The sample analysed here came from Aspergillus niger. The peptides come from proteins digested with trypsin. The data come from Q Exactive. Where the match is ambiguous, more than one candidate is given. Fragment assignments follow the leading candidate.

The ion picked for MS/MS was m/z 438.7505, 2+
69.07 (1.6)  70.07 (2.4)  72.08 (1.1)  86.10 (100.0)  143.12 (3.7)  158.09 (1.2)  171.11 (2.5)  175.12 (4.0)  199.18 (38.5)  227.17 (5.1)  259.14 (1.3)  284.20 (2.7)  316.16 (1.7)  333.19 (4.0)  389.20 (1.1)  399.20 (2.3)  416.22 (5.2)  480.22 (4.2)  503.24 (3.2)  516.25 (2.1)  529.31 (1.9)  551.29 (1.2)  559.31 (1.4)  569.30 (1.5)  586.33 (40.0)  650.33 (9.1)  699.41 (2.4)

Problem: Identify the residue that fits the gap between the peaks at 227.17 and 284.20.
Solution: Here the gap is 57.03, a match for glycine (G) with its residue mass of 57.02.

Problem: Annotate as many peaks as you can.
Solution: imm(L/I) = 86.10, int. IG-CO = 143.12, y1-NH3 = 158.09, int. IG = 171.11, y1 = 175.12, a2 = 199.18, b2 = 227.17, y2-NH3 = 259.14, b3 = 284.20, y3-NH3 = 316.16, y3 = 333.19, y4-CH4SO = 416.22, y4 = 480.22, y5-CH4SO = 529.31, y6-CH4SO = 586.33, y6 = 650.33, y7-CH4SO = 699.41

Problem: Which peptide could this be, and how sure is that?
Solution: LIGLM(ox)GTR 0.99